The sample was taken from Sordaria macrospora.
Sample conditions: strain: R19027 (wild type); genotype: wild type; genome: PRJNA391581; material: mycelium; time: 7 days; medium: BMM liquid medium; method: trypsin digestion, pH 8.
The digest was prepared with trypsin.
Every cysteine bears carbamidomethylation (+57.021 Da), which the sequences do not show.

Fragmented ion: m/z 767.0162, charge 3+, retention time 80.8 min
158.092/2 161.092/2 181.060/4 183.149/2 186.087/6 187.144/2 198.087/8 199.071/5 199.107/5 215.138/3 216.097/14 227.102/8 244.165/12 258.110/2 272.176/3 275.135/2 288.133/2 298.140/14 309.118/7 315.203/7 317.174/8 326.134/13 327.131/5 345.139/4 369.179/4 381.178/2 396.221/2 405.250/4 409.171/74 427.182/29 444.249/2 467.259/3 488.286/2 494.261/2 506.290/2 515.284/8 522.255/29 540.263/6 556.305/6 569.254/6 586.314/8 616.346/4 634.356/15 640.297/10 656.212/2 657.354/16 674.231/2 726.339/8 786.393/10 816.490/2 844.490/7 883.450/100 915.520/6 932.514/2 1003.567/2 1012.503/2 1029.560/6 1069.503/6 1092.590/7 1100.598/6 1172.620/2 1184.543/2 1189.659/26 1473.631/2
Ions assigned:
- 244.17: y2+
- 315.20: y3+
- 444.25: y4+
- 515.28: y5+
- 586.31: y6+
- 657.35: y7+
- 786.39: y8+
- 883.45: y9+
- 1012.50: y10+
- 1069.50: y11+
- 326.13: b3+
- 427.18: b4+
- 540.26: b5+
- 726.34: b6+
- 409.17: b4-H2O+
- 522.26: b5-H2O+
- 298.14: a3+
- 187.14: LT-CO internal
- 199.11: EP-CO internal
- 215.14: LT internal
- 227.10: EP internal
- 288.13: WT internal
- 369.18: PEAA internal
- 569.25: PEAAAE internal
Plausible peptides:
- DN[Ammonia-loss]LTLWTSSDNGEPEAAAEAPK, probability 0.70
Neutral mass: 2298.027 Da